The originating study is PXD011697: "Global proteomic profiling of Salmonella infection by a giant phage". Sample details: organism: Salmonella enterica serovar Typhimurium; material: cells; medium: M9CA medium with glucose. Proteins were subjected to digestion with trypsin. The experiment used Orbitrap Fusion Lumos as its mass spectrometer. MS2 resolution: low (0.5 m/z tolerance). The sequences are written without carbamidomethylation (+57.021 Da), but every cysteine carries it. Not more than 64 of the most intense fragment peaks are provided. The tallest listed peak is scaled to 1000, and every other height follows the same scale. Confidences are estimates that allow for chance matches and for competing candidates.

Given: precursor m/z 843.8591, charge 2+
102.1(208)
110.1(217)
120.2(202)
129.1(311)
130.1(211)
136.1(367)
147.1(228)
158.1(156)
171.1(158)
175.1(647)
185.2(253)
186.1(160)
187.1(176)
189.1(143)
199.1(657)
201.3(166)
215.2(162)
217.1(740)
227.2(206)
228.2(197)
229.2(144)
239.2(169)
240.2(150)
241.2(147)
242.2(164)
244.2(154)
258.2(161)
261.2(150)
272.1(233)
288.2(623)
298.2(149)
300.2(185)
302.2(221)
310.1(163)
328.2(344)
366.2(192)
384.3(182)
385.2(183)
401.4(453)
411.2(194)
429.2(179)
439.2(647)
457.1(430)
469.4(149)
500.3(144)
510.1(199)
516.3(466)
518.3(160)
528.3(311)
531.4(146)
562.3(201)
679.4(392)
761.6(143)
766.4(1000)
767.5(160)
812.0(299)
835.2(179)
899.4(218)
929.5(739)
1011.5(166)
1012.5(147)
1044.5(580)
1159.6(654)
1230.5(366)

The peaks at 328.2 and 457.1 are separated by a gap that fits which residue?
The match is glutamate (E): gap 128.9, residue mass 129.0.

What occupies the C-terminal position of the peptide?
Arginine [R].

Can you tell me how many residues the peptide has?
The peptide has 14 residues.

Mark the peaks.
y1 +R 175.1, y2 +L 288.2, y3 +L 401.4, y4 +D 516.3, y5 +Y 679.4, y6 +S 766.4, y7 +Y 929.5, y8 +D 1044.5, y9 +D 1159.6, y10 +A 1230.5, b3 +[-17.0265]-QES 328.2, b4 +E 457.1, b5 +A 528.3, y1-NH3 158.1, y3-NH3 384.3, b3-H2O 310.1, b4-H2O 439.2, b5-H2O 510.1, a3 300.2, a4 429.2, a5 500.3, parent-H2O++ 835.2, imm Y 136.1, y6 isotope 767.5

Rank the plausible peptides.
[-17.0265]-QESEADDYSYDLLR
Estimated probability: 99%

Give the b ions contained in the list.
b3, b4 and b5.

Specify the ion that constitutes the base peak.
m/z 766.4, ion y6, the last 6 residues (SYDLLR), charge 1+.